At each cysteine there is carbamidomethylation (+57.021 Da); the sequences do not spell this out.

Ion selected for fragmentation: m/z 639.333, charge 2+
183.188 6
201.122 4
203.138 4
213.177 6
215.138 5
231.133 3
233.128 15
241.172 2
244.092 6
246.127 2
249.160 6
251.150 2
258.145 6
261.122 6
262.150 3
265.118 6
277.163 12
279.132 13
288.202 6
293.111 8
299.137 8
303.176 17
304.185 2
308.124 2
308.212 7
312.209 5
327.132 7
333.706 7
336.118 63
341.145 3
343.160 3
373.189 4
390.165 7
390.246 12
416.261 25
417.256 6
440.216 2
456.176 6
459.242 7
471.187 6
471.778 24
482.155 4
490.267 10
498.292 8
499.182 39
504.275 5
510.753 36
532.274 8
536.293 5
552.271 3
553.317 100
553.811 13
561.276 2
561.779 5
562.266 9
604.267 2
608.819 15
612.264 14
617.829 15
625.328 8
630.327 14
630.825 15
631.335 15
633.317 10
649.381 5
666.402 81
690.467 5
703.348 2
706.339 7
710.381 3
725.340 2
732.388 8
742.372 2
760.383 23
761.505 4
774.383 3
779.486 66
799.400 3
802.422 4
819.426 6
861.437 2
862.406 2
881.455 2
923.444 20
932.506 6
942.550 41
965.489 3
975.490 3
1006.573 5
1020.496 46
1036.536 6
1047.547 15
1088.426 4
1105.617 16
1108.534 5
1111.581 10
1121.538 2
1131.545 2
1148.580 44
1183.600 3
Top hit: [+43.0058]-EYYLLHLQR
Confidence: 99%
Chemical formula: C59H88N16O16 | Calculated mass: 1276.6564 Da | Share of listed intensity explained: 51% | Bond coverage: 7 of 8
Assigned peaks: internal LH (251.15), y4^2 (277.16), internal YY-CO (299.14), y2 (303.18), a2 (308.12), internal YY (327.13), y5^2 (333.71), b2 (336.12), y6^2 (390.25), y3 (416.26), internal YYL (440.22), a3 (471.19), y7^2 (471.78), b3 (499.18), y4-NH3 (536.29), y4 (553.32), b4 (612.26), precursor-H2O^2 (630.33), precursor-NH3^2 (630.83), y5-NH3 (649.38), y5 (666.40), y6 (779.49), b6 (862.41), y7 (942.55), b7 (975.49), y8 (1105.62)

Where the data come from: The sample originates from Homo sapiens. Sample conditions: strain: BT-474; material: cultured breast cancer cells; extract: full proteome, hydrophilic strong anion exchange fractionation; fraction: 19. Protein digestion was performed with trypsin. For these spectra the fragmentation method was HCD.